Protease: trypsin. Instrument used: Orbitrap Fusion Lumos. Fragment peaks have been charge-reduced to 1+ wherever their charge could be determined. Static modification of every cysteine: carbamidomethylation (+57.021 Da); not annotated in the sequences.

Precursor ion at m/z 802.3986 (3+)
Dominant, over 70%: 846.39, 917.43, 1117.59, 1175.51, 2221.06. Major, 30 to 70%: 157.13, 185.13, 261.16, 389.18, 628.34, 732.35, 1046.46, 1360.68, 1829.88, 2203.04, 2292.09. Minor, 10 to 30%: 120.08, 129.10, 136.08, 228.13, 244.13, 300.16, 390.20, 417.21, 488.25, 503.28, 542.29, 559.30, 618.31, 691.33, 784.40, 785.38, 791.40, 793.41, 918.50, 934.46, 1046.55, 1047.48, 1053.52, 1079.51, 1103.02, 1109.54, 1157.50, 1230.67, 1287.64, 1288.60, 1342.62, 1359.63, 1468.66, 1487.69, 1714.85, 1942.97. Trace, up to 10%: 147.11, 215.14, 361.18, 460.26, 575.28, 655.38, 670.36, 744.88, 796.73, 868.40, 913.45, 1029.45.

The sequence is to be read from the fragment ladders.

The 3+ precursor at m/z 802.3986 corresponds to a neutral mass of 2404.174 Da.

The y series goes from the C-terminus, and its starting value is water plus a proton (19.018):
y1 147.11: +128.09 = K
y2 261.16: +114.05 = N
y3 390.20: +129.04 = E
y4 503.28: +113.08 = L/I
y5 618.31: +115.03 = D
y6 732.35: +114.04 = N
y7 846.39: +114.04 = N
y8 917.43: +71.04 = A
y10 1175.51: +258.08 = a mass that would fit E + E
y11 1288.60: +113.09 = L/I
y12 1359.63: +71.03 = A
y13 1487.69: +128.06 = Q
y15 1714.85: +227.16 = a gap that fits K + V (order open)
y16 1829.88: +115.03 = D
y17 1942.97: +113.09 = L/I
y19 2221.06: +278.09 = a gap that fits D + Y, or F + M, or M + M(+15.99) (order open)
y20 2292.09: +71.03 = A
The gap from the last y ion to the whole peptide (MH+) is 113.09, which corresponds to L/I

From a start of one proton (1.007), the b ions read from the N-terminal end:
b2 185.13: +184.12 = a gap that fits A + L/I (order open)
b3 300.16: +115.03 = a mass that would fit D
b? 691.33: +391.17 = residues left unassigned
b? 918.50: +227.17 = a gap that fits K + V (order open)
b? 1046.55: +128.05 = Q
b? 1117.59: +71.04 = A
b? 1230.67: +113.08 = L/I

From b 300.16, y 1942.97 and the neutral mass: 163.06 = Y

The steps fix LA(115.03 Da)YLD(227.17 Da)QAL(258.08 Da)ANNDLENK, where a mass stands for residues that they leave open. Leu and Ile weigh the same, so both are written L.

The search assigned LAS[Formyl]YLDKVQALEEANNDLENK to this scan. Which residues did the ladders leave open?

S[Formyl] weighs 115.027, for the gap of 115.03.
KV weighs 227.163, for the gap of 227.17.
EE weighs 258.085, for the gap of 258.08.
Calculated mass 2404.176 Da; observed 2404.174 Da.

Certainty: high
Fragment ions: [(147.11, "y1"), (261.16, "y2"), (390.20, "y3"), (503.28, "y4"), (618.31, "y5"), (732.35, "y6"), (846.39, "y7"), (917.43, "y8"), (1175.51, "y10"), (1288.60, "y11"), (1359.63, "y12"), (1487.69, "y13"), (1714.85, "y15"), (1829.88, "y16"), (1942.97, "y17"), (1053.52, "y18++"), (2221.06, "y19"), (2292.09, "y20"), (185.13, "b2"), (300.16, "b3"), (691.33, "b6"), (918.50, "b8"), (1046.55, "b9"), (1117.59, "b10"), (559.30, "b10++"), (1230.67, "b11"), (744.88, "b13++"), (129.10, "y1-H2O"), (244.13, "y2-NH3"), (1029.45, "y9-NH3"), (1157.50, "y10-H2O"), (1342.62, "y12-NH3"), (2203.04, "y19-H2O"), (157.13, "a2"), (228.13, "int. VQ"), (136.08, "Y immonium")]